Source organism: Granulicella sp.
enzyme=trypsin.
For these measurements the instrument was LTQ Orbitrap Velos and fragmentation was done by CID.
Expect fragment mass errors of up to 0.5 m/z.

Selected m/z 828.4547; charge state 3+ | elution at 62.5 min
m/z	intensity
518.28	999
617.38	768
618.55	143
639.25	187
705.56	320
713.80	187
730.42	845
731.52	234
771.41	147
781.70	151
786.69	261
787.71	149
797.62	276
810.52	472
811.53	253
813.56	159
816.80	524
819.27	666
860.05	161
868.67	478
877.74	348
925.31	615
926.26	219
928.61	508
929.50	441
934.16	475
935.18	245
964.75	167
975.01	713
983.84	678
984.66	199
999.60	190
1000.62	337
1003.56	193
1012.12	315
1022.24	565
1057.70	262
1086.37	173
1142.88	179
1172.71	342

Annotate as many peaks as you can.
[(518.28, "y5"), (617.38, "y6"), (730.42, "y7"), (928.61, "y9"), (1057.70, "y10"), (1172.71, "y11"), (786.69, "y15++"), (964.75, "y19++"), (1022.24, "y20++"), (1086.37, "y21++"), (1142.88, "y22++"), (797.62, "b8"), (713.80, "b14++"), (877.74, "b17++"), (934.16, "b18++"), (983.84, "b19++"), (1012.12, "b20++"), (868.67, "b17-H2O++"), (618.55, "y6 isotope"), (731.52, "y7 isotope")]

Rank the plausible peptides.
QALKDAGIDASKIDEVVLVGGQTR
Est. probability: 99%

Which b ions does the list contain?
b8, b14, b17, b18, b19 and b20.

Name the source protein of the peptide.
Chaperone protein DnaK (dnaK, A0A7W7ZFR0, Granulicella aggregans), residues 316 to 339.